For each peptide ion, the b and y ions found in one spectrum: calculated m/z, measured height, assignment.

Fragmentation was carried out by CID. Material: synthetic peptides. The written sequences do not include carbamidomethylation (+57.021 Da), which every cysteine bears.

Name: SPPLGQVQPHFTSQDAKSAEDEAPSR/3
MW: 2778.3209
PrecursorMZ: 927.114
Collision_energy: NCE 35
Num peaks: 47
282.145 12 b3
359.204 35 y3
395.229 35 b4
430.241 105 y4
452.250 35 b5
545.262 23 y10^2
559.283 163 y5
580.309 81 b6
638.294 35 y12^2
645.336 23 b12^2
674.310 35 y6
679.377 139 b7
702.323 12 y13^2
745.840 58 y14^2
752.881 81 b14^2
796.363 151 y15^2
803.353 105 y7
807.436 186 b8
810.394 70 b15^2
845.913 70 b16^2
869.898 128 y16^2
874.390 174 y8
904.489 70 b9
909.960 500 b17^2
938.427 81 y17^2
953.476 23 b18^2
961.422 209 y9
986.953 720 y18^2
988.995 58 b19^2
1041.548 81 b10
1050.983 116 y19^2
1089.517 35 y10
1100.517 232 y20^2
1111.030 128 b21^2
1160.554 151 y11
1164.546 70 y21^2
1175.551 46 b22^2
1188.616 46 b11
1193.057 465 y22^2
1249.599 70 y23^2
1275.581 23 y12
1289.664 139 b12
1298.125 999 y24^2
1490.672 23 y14
1591.719 12 y15
1619.781 46 b15
1738.788 12 y16

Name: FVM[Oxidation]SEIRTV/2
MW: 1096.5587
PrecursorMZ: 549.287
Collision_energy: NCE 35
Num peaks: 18
219.134 500 y2
247.144 290 b2
375.235 450 y3
394.180 490 b3
426.218 649 y7^2
440.223 130 b7^2
475.752 170 y8^2
481.212 90 b4
488.319 749 y4
490.747 200 b8^2
610.254 240 b5
617.362 180 y5
704.394 869 y6
723.338 140 b6
851.429 999 y7
879.439 230 b7
950.498 20 y8
980.487 20 b8

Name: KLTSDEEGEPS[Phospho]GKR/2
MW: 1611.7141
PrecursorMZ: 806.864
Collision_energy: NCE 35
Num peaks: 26
343.234 50 b3
360.235 120 y3
430.266 30 b4
527.234 230 y4
534.721 10 y9^2
545.293 529 b5
624.286 270 y5
627.250 50 b11^2
635.751 110 y11^2
655.761 70 b12^2
674.336 160 b6
686.275 60 y12^2
719.809 100 b13^2
742.817 310 y13^2
753.329 210 y6
810.351 20 y7
860.400 70 b8
939.393 20 y8
989.442 999 b9
1068.436 230 y9
1086.495 80 b10
1183.463 30 y10
1253.493 40 b11
1270.495 20 y11
1371.542 30 y12
1438.610 110 b13

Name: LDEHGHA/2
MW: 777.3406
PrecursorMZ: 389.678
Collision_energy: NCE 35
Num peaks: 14
211.101 50 y4^2
227.114 70 y2
229.118 420 b2
275.622 579 y5^2
284.135 240 y3
333.136 500 y6^2
345.154 999 b6^2
358.161 140 b3
421.194 280 y4
495.220 70 b4
550.237 549 y5
552.241 20 b5
665.264 320 y6
689.300 40 b6

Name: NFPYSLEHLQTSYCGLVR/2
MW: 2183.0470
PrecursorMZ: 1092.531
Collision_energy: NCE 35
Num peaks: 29
444.293 20 y4
604.324 30 y5
667.338 30 y11^2
722.351 20 b6
767.387 60 y6
788.401 20 y13^2
790.873 10 b13^2
831.917 70 y14^2
851.393 30 b7
854.419 110 y7
913.449 20 y15^2
955.467 190 y8
961.975 999 y16^2
988.452 90 b8
1035.509 110 y17^2
1083.525 300 y9
1101.536 50 b9
1196.609 210 y10
1229.595 80 b10
1330.643 30 b11
1333.668 290 y11
1417.675 20 b12
1462.711 160 y12
1575.795 60 y13
1580.738 20 b13
1662.827 50 y14
1825.890 10 y15
1910.874 10 b16
1922.943 20 y16

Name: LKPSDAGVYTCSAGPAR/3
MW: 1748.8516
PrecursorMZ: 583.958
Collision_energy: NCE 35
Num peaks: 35
175.119 20 y1
242.186 230 b2
279.653 30 y6^2
343.209 250 y3
359.669 140 y7^2
384.716 60 b8^2
400.230 879 y4
410.193 190 y8^2
466.248 50 b9^2
471.267 420 y5
491.724 360 y9^2
516.772 120 b10^2
541.298 70 b5
558.299 480 y6
569.769 30 y11^2
596.787 40 b11^2
605.288 30 y12^2
612.335 40 b6
640.303 110 b12^2
662.801 30 y13^2
669.357 50 b7
675.822 120 b13^2
704.332 110 b14^2
718.330 370 y7
752.859 50 b15^2
754.844 999 y15^2
768.425 270 b8
788.377 50 b16^2
818.891 30 y16^2
819.378 230 y8
931.488 160 b9
982.441 110 y9
1032.536 60 b10
1192.567 20 b11
1279.599 20 b12

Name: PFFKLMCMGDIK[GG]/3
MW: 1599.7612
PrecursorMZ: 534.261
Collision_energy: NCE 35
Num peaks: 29
187.624 10 y2^2
245.128 80 b2
260.650 90 b4^2
261.156 260 y1
317.192 40 b5^2
339.168 10 y5^2
374.240 210 y2
382.712 30 b6^2
392.197 40 b3
419.183 300 y6^2
462.727 20 b7^2
484.704 100 y7^2
489.267 40 y3
520.292 160 b4
528.247 100 b8^2
541.246 10 y8^2
546.288 20 y4
556.758 30 b9^2
605.293 90 y9^2
614.272 999 b10^2
633.376 70 b5
670.814 240 b11^2
677.329 100 y5
678.827 280 y10^2
752.361 90 y11^2
764.416 60 b6
837.359 20 y6
924.447 20 b7
1227.536 30 b10

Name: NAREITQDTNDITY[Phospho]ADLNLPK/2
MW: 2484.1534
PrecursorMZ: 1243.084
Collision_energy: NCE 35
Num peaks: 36
357.250 40 y3
471.293 160 y4
584.315 589 b5
629.787 10 b11^2
685.363 80 b6
686.329 20 b12^2
699.404 140 y6
736.852 10 b13^2
770.441 160 y7
813.421 230 b7
836.877 30 y14^2
893.886 30 b15^2
928.448 919 b8
951.430 60 y16^2
1007.941 20 b17^2
1013.470 130 y8
1029.496 70 b9
1064.963 30 b18^2
1072.493 80 y18^2
1114.518 160 y9
1121.505 190 b19^2
1143.539 210 b10
1150.544 340 y19^2
1170.031 40 b20^2
1186.062 999 y20^2
1227.602 330 y10
1258.566 430 b11
1342.629 90 y11
1371.650 340 b12
1456.672 70 y12
1472.698 100 b13
1557.720 380 y13
1672.747 90 y14
1715.727 70 b14
1786.764 110 b15
1901.791 350 b16